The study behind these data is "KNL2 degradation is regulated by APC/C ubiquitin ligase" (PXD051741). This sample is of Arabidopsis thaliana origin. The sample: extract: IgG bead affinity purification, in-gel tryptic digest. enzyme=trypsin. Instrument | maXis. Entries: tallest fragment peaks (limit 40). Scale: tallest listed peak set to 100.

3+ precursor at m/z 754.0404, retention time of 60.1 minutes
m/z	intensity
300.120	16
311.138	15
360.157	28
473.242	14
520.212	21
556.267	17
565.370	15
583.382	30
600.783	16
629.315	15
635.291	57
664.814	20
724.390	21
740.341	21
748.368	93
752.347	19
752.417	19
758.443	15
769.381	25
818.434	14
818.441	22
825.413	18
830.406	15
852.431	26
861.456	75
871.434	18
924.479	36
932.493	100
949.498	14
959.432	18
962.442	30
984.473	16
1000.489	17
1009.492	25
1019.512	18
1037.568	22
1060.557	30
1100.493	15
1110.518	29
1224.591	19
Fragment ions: 556.267 = b9-H2O++, 600.783 = b10++, 629.315 = b5, 635.291 = y5, 664.814 = b11++, 740.341 = b6-H2O, 748.368 = y6, 861.456 = y7, 871.434 = b7, 932.493 = y8, 984.473 = b17-NH3++, 1000.489 = b8, 1009.492 = y17++, 1060.557 = y9
Candidate peptides:
1) EIEEKELEEAQALLEETEK 99%
Mods: none
Theoretical neutral mass: 2259.1006 Da
Mass error: -0.5 ppm
Backbone bonds with an ion: 9 of 18
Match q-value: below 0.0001